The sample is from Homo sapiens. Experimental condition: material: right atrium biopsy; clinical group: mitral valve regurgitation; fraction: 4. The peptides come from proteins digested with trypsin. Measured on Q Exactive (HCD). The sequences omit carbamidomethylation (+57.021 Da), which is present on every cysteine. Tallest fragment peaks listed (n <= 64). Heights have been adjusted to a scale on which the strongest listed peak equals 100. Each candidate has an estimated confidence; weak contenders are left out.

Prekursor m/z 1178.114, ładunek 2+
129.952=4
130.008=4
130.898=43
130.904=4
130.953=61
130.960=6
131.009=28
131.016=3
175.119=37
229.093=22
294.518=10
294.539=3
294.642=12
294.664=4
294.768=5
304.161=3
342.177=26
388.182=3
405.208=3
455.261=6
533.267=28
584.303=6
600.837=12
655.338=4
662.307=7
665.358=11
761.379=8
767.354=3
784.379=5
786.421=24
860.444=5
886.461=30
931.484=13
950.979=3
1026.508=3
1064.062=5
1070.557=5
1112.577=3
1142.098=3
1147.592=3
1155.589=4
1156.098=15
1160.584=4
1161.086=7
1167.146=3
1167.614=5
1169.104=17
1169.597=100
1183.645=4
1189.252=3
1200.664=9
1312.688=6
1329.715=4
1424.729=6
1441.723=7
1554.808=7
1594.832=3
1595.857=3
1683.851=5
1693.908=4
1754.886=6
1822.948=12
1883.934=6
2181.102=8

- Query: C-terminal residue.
  Arginine (R)

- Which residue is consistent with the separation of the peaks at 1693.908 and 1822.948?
  Here the gap is 129.040, a match for glutamate (E) with its residue mass of 129.043.

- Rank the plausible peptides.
  #1 NNLLQ(deam)AELEELRAVVEQTER - very strong

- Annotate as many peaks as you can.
  175.119,y1
229.093,b2
304.161,y2
342.177,b3
388.182,y3-NH3
405.208,y3
455.261,b4
533.267,y4
584.303,b5
600.837,y10++
655.338,b6
662.307,y5
665.358,y11++
761.379,y6
767.354,b7-NH3
784.379,b7
786.421,y13++
860.444,y7
886.461,y15++
931.484,y8
950.979,y16++
1026.508,b9
1064.062,y18++
1070.557,y9-NH3
1112.577,y19-NH3++
1169.104,precursor-H2O++
1169.597,precursor-NH3++
1183.645,y10-NH3
1200.664,y10
1312.688,y11-NH3
1329.715,y11
1424.729,b12
1441.723,y12-NH3
1554.808,y13-NH3
1594.832,b14
1683.851,y14-NH3
1693.908,b15
1754.886,y15-NH3
1822.948,b16
1883.934,y16-NH3
2181.102,b19

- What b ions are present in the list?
  b2, b3, b4, b5, b6, b7, b9, b12, b14, b15, b16 and b19.

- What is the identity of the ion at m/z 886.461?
  m/z 886.461 is assigned as y15++, that is, the last 15 residues (AELEELRAVVEQTER), charge 2+.